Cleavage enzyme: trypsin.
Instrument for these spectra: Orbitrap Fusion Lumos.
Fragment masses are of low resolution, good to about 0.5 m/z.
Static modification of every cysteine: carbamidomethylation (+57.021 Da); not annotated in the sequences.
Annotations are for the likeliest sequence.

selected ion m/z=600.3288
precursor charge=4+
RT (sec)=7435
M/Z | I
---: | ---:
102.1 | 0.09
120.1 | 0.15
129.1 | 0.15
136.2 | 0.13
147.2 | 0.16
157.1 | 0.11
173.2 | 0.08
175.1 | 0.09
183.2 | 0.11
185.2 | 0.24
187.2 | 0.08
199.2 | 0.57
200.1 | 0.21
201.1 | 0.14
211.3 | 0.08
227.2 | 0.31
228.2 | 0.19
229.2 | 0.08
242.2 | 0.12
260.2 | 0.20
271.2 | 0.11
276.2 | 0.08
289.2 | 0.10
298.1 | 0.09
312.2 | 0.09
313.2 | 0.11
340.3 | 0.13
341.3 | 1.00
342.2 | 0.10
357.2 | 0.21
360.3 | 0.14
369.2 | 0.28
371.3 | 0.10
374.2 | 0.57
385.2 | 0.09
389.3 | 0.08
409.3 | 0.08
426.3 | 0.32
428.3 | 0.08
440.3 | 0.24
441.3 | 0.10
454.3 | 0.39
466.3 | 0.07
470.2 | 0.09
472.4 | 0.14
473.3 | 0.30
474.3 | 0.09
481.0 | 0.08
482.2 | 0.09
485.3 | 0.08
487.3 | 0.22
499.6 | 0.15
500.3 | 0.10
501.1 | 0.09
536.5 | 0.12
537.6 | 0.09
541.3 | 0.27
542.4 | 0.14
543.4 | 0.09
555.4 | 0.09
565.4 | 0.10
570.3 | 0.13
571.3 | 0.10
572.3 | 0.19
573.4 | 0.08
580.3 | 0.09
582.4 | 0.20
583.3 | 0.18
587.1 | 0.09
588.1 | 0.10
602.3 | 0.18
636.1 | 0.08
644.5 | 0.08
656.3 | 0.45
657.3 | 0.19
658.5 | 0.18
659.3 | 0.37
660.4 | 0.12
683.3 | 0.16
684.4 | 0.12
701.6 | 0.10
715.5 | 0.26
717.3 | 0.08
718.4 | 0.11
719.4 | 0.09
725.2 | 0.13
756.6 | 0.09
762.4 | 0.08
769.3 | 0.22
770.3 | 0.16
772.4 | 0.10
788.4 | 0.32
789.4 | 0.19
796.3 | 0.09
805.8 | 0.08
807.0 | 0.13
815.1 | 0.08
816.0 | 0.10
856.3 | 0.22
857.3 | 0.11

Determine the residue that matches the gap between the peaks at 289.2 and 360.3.
The gap is 71.1, which matches alanine (A), residue mass 71.0.

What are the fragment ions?
y1 at 147.2 | b2 at 185.2 | y3 at 289.2 | b3 at 313.2 | y4 at 360.3 | y5 at 473.3 | y5 13C at 474.3 | b6 at 570.3 | y6 at 572.3 | y6 13C at 573.4 | y7 at 659.3 | y7 13C at 660.4 | b7 at 683.3 | y8 at 788.4 | y8 13C at 789.4 | b8 at 796.3 | b15++ at 805.8

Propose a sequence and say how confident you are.
IAQADALLM(ox)QLESPLESVLAAAK
Probability correct: 99%

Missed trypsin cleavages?
None present.

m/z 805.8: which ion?
The identity of the m/z 805.8 peak is b15++: the first 15 residues (IAQADALLMQLESPL), charge 2+.

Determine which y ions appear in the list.
y1, y3, y4, y5, y6, y7 and y8.